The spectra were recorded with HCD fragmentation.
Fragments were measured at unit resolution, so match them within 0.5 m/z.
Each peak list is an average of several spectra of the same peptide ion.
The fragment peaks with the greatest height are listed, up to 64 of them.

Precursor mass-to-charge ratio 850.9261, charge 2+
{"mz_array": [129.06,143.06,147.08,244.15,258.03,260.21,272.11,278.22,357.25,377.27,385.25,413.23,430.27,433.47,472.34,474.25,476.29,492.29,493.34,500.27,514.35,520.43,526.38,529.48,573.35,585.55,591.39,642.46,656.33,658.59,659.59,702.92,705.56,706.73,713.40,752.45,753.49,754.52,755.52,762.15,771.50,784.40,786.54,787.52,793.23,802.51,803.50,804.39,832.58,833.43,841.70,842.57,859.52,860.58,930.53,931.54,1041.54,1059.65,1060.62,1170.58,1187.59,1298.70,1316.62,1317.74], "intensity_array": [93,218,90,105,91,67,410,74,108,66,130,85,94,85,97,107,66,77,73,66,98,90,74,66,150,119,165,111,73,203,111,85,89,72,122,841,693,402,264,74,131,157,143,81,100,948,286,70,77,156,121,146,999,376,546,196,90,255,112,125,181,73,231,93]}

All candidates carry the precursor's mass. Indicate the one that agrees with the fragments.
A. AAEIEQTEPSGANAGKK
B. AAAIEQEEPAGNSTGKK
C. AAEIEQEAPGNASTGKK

C fits best. Compare the matched b and y ions: 11 for A, 9 for B and 20 for C.

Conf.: almost certain
Identified fragments: 129.06 is y1-H2O; 143.06 is b2; 147.08 is y1; 244.15 is a3; 272.11 is b3; 357.25 is a4; 385.25 is b4; 430.27 is y9²⁺; 433.47 is y4; 514.35 is b5; 520.43 is y5; 573.35 is y6-H2O; 591.39 is y6; 642.46 is b6; 705.56 is y7; 771.50 is b7; 859.52 is y9; 860.58 is y9 M+1; 930.53 is y10; 931.54 is y10 M+1; 1041.54 is y11-H2O; 1059.65 is y11; 1060.62 is y11 M+1; 1170.58 is y12-NH3; 1187.59 is y12; 1298.70 is y13-H2O; 1316.62 is y13; 1317.74 is y13 M+1